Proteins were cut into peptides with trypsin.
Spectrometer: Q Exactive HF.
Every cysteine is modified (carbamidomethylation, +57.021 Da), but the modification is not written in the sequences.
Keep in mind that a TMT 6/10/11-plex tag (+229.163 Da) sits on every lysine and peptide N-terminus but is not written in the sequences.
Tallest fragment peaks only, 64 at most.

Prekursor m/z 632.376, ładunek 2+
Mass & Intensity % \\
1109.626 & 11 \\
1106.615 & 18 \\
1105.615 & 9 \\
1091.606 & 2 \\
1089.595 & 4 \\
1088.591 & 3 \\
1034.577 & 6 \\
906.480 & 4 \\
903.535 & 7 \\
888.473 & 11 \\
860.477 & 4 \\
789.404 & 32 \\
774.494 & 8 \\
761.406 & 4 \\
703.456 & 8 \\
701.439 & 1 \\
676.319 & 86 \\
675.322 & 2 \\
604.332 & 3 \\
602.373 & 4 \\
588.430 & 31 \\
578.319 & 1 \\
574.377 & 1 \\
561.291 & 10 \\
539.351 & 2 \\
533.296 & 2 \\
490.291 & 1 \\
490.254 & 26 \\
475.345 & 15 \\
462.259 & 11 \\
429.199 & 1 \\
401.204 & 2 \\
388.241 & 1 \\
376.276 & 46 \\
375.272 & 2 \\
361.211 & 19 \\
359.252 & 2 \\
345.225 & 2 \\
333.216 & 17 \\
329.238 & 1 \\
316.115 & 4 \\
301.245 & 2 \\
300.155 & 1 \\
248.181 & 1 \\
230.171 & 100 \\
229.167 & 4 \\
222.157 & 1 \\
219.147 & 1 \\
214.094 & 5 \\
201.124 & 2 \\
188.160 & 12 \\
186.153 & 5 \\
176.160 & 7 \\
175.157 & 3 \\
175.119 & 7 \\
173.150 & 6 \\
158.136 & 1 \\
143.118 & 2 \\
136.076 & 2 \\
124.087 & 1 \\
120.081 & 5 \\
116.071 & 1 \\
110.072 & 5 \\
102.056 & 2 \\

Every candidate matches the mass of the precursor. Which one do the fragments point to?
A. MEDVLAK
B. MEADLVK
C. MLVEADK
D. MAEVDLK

Choice B (MEADLVK).

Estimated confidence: firm
What each peak is: {"102.056": "immonium E", "230.171": "whole tag", "300.155": "internal ADL", "316.115": "internal EAD", "333.216": "a1", "359.252": "y1-NH3", "361.211": "b1", "376.276": "y1", "429.199": "internal EADL", "462.259": "a2", "475.345": "y2", "490.254": "b2", "533.296": "a3", "561.291": "b3", "588.430": "y3", "676.319": "b4", "703.456": "y4", "761.406": "a5", "774.494": "y5", "789.404": "b5", "860.477": "a6", "888.473": "b6", "903.535": "y6"}